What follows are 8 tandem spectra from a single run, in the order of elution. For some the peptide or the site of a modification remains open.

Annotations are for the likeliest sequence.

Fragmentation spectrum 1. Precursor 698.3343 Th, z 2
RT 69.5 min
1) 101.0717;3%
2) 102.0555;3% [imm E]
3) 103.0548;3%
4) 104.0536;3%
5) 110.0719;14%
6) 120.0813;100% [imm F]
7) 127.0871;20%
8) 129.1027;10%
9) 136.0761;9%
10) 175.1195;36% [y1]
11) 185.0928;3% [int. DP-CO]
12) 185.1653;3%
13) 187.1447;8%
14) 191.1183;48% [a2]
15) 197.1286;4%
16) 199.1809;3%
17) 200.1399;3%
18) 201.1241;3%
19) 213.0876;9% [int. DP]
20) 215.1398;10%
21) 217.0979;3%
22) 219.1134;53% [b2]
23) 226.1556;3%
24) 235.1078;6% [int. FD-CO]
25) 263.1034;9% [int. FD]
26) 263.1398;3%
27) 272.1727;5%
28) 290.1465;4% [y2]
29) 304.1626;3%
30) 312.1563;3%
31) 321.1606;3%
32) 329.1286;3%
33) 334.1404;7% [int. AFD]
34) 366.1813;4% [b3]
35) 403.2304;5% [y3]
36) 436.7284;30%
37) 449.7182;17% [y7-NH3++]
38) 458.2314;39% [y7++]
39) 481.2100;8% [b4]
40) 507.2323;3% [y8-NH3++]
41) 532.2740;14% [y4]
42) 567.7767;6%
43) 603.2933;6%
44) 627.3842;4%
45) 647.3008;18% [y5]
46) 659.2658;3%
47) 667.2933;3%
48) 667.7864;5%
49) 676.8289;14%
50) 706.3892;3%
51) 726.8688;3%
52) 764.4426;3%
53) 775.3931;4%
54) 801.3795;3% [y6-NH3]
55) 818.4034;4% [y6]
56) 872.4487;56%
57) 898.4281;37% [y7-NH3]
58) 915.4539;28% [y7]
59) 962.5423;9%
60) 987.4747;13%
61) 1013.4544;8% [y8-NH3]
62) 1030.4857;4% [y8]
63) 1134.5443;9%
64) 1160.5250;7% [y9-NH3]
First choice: FAFDPK[Carbamyl]DEIDR (0.55); FAFDPK[Carbamyl]DELDR (0.35)

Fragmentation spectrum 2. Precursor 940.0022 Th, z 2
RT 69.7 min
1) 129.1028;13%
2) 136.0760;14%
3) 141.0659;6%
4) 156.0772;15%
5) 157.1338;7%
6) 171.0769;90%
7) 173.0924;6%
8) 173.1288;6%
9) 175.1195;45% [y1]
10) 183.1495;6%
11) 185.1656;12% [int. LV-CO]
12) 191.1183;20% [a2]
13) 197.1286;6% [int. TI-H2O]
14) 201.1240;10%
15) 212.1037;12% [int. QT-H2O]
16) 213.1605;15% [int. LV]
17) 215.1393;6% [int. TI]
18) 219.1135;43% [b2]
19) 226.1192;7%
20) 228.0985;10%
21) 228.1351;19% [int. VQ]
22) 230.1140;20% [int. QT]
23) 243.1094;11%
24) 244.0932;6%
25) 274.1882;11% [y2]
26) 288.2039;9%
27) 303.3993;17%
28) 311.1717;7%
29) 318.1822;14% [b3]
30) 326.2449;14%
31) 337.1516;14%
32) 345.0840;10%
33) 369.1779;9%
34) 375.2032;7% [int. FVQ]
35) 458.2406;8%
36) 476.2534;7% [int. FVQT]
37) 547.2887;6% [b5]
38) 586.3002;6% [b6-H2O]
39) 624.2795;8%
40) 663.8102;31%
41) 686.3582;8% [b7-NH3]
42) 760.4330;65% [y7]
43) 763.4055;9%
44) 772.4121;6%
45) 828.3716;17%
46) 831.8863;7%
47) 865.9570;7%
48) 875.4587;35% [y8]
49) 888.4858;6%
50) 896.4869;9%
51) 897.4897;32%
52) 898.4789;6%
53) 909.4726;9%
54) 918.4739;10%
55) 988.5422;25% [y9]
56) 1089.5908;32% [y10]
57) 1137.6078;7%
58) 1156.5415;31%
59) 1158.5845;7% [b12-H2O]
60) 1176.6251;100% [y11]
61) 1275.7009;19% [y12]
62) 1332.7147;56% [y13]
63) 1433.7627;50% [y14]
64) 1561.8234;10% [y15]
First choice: AFVQTGVSTIDGTNTLVR (0.99)
Precursor error: +2.7 ppm
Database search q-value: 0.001
Peptide ends: one end was not made by the enzyme

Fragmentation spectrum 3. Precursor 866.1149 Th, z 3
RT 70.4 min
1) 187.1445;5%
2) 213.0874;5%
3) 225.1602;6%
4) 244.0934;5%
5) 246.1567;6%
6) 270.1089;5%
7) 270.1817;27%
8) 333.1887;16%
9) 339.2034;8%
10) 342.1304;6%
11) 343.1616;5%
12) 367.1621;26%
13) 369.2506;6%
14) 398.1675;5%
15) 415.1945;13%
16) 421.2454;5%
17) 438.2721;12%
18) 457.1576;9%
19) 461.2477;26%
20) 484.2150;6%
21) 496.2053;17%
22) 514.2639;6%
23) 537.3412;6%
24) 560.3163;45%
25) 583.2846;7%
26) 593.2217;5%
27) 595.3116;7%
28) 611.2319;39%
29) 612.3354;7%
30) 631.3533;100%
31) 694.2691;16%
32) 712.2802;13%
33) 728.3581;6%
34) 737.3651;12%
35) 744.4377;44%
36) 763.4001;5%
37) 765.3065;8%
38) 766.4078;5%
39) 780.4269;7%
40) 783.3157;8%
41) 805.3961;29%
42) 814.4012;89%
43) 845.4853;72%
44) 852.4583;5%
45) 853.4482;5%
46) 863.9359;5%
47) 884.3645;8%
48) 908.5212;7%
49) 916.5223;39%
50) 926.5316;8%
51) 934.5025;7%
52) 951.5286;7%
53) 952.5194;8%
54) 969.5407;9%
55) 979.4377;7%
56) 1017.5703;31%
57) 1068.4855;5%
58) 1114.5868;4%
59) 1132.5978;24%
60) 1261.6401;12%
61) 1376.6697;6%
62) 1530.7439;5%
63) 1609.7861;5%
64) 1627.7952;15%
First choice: unknown

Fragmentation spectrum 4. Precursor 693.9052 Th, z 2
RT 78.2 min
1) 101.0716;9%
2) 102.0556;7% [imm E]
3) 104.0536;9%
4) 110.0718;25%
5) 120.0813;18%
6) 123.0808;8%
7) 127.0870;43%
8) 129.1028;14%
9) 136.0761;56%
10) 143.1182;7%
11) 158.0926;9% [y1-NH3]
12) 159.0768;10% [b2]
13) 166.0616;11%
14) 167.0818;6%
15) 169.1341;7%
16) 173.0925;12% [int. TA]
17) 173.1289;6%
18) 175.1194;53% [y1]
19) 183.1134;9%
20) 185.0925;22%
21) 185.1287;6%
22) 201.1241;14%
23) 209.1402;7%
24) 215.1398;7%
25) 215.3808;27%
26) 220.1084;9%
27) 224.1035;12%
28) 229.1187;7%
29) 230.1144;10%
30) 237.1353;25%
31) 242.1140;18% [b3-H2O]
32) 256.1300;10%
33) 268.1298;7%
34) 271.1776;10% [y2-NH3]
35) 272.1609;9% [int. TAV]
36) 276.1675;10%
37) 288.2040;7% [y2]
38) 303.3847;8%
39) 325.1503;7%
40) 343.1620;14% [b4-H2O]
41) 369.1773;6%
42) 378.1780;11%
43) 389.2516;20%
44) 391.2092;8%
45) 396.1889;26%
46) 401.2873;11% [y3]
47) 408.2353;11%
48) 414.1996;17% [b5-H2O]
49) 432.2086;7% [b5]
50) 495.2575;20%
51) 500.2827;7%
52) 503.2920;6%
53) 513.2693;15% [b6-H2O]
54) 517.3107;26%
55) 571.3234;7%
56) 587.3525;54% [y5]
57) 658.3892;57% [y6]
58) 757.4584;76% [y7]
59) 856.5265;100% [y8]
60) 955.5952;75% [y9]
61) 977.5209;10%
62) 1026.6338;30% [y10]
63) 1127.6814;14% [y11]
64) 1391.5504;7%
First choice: GTTTAVVVAGELLR (0.99)
Precursor error: +5.8 ppm
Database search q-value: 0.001
Peptide ends: one end was not made by the enzyme

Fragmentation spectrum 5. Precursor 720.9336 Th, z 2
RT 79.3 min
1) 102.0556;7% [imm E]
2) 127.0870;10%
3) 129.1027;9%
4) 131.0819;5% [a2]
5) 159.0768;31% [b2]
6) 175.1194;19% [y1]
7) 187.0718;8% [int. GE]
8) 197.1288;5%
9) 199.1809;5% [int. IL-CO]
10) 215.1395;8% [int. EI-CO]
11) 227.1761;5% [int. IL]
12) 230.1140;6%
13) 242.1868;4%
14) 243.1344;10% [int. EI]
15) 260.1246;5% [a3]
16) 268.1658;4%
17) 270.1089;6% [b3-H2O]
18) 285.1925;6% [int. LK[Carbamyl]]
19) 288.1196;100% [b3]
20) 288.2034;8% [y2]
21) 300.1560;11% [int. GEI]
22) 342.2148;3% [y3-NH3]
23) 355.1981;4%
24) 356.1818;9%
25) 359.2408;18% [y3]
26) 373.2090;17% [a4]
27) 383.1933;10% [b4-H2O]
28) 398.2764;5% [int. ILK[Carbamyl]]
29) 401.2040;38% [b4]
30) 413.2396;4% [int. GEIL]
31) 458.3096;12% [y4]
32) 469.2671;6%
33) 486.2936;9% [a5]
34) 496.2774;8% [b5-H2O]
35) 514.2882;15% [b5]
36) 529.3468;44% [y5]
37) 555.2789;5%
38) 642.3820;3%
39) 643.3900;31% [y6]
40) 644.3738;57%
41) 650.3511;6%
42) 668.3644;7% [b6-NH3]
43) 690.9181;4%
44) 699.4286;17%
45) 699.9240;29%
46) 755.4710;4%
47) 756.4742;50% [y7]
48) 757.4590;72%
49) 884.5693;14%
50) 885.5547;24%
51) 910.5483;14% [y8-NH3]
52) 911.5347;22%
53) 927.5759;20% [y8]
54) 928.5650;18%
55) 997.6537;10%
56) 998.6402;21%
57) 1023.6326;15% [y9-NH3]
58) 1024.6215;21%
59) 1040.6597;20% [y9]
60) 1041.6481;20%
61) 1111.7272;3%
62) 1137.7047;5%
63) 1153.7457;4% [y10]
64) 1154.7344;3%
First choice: TGEILK[Carbamyl]LNAVALR (0.90)
Precursor error: +4.6 ppm
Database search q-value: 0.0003

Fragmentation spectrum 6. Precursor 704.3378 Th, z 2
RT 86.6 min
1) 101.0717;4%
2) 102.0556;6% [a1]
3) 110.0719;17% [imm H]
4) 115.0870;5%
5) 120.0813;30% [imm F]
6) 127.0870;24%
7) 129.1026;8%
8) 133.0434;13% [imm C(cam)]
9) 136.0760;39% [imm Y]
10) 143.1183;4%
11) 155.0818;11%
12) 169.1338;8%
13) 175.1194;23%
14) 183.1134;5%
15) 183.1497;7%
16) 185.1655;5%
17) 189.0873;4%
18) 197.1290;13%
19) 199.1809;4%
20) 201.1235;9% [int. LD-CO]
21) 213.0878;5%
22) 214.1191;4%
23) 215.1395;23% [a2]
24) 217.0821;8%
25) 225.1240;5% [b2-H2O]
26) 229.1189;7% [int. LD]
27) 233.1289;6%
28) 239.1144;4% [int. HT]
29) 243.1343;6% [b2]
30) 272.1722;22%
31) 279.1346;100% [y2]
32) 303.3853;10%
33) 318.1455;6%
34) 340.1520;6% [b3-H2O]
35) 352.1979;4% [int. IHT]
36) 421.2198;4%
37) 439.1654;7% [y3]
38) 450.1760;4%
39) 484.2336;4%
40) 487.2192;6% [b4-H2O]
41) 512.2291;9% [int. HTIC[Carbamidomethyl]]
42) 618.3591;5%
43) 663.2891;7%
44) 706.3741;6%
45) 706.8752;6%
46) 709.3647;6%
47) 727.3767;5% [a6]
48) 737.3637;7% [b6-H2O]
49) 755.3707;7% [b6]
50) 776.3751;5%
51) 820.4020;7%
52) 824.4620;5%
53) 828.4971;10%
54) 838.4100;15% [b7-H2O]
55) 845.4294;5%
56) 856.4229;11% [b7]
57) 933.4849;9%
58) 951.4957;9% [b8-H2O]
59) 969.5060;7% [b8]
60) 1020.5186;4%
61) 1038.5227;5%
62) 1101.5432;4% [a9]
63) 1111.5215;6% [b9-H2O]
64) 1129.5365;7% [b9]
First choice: ELDFIHTIC[Carbamidomethyl]PY (0.99)
Precursor error: +5.0 ppm
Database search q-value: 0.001
Peptide ends: one end was not made by the enzyme

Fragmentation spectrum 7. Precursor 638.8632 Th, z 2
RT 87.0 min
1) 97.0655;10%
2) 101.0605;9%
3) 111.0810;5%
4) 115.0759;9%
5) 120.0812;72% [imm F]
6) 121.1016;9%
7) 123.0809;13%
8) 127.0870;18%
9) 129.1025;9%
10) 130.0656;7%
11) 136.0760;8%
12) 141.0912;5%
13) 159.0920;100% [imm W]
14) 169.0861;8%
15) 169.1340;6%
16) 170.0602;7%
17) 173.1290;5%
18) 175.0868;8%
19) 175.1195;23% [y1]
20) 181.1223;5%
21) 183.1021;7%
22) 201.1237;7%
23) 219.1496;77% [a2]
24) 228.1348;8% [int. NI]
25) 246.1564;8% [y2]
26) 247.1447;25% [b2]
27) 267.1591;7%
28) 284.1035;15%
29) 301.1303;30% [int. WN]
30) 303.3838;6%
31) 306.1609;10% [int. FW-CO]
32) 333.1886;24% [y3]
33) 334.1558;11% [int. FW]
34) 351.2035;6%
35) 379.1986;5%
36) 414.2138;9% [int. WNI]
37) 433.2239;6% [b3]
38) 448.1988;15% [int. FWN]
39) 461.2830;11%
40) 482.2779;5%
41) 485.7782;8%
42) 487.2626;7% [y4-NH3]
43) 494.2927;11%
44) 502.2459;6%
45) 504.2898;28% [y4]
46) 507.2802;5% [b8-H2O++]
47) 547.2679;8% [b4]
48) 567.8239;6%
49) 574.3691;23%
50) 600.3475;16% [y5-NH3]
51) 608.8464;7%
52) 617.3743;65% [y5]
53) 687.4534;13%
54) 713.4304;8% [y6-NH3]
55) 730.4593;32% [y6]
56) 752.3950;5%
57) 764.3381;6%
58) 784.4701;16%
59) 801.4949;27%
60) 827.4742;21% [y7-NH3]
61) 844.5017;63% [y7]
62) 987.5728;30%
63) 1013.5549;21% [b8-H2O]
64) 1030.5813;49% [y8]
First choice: VFWNILK[Carbamyl]SAR (0.90)
Precursor error: +2.4 ppm
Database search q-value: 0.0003

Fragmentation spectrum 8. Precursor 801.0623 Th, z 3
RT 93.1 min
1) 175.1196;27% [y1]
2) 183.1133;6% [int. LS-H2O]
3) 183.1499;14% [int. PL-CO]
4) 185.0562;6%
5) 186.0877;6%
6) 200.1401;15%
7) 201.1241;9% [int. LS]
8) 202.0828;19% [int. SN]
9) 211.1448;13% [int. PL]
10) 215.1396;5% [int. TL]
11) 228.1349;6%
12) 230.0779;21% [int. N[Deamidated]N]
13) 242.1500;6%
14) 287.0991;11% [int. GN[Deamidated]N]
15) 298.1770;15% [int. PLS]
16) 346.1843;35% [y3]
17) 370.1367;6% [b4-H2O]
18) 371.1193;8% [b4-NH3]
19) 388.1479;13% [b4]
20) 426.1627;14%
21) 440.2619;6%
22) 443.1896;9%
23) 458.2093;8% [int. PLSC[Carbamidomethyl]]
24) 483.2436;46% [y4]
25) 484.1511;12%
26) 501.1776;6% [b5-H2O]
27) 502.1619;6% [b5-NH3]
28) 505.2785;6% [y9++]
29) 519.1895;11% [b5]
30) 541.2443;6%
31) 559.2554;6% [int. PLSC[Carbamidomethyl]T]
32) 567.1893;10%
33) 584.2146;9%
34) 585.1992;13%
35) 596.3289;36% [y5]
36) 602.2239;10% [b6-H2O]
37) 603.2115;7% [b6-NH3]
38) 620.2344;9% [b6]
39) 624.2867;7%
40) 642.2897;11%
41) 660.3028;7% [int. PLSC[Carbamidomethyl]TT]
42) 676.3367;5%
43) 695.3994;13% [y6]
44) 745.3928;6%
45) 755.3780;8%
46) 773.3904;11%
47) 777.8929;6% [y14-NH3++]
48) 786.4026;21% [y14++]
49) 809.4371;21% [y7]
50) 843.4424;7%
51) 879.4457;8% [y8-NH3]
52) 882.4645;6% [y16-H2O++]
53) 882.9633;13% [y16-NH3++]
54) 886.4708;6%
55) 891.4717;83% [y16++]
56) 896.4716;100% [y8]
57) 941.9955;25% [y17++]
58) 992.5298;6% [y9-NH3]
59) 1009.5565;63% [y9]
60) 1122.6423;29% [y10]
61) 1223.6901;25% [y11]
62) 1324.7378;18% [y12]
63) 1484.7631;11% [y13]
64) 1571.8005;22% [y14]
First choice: TGN[Deamidated]NMTPLSC[Carbamidomethyl]TTLISNVLHGNR (0.60); TGNN[Deamidated]MTPLSC[Carbamidomethyl]TTLISNVLHGNR (0.35)

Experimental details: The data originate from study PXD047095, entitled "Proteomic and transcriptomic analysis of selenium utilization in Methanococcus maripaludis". The sample originates from Methanococcus maripaludis. The sample: strain: JJ (DSM 2067); genome: CP026606; material: cells; medium: McSe medium. Proteins were cut into peptides with trypsin. Tandem mass spectra were obtained on Q Exactive by means of HCD fragmentation.